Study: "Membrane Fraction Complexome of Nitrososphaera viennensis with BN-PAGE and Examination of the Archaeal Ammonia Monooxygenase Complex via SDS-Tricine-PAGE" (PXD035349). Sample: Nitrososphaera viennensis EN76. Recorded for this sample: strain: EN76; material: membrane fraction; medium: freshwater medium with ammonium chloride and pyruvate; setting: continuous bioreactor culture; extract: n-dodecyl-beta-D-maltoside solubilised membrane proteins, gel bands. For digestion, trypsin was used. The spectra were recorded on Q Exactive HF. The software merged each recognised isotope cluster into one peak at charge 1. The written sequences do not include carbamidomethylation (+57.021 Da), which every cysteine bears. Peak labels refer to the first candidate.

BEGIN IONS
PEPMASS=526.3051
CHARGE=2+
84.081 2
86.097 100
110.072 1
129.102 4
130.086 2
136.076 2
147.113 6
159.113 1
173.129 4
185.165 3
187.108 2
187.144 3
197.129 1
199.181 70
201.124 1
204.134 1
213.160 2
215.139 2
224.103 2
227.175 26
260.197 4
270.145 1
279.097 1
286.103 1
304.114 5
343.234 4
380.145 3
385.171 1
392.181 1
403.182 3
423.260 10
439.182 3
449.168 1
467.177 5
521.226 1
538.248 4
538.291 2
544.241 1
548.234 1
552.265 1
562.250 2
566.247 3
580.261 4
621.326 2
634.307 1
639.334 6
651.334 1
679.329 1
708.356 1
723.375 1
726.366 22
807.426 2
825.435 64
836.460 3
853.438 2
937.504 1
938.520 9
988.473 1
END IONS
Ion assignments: L/I immonium (86.097), a_2 (199.181), y_7 (825.435), b_2 (227.175), y_6 (726.366), y_3 (423.260), y_8 (938.520), y_5 (639.334), y_1 (147.113), internal STDY (467.177), internal STD (304.114), y_2 (260.197), y_1-H2O (129.102), internal TDY (380.145), internal IV-CO (185.165), internal VSTD (403.182), Y immonium (136.076), y_7-H2O (807.426), y_4 (538.291), internal VS (187.108), K-NH3 immonium (84.081), internal IV (213.160), y_1-NH3 (130.086), y_5-H2O (621.326), y_6-H2O (708.356), internal STD-H2O (286.103), internal DYL (392.181), internal DY (279.097), internal VS-CO (159.113)
Peptide candidates: {"IIVSTDYLK": "99%"}
Formula: C49H82N10O15
Precursor error: -0.4 ppm
Explained intensity: 87%
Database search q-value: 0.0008
From protein: ABC uptake transporter, substrate-binding protein (NVIE_024150, A0A060HND3)
Residues: 249-257
Precursor neutral mass: 1050.596 Da
Specificity: one end was not made by the enzyme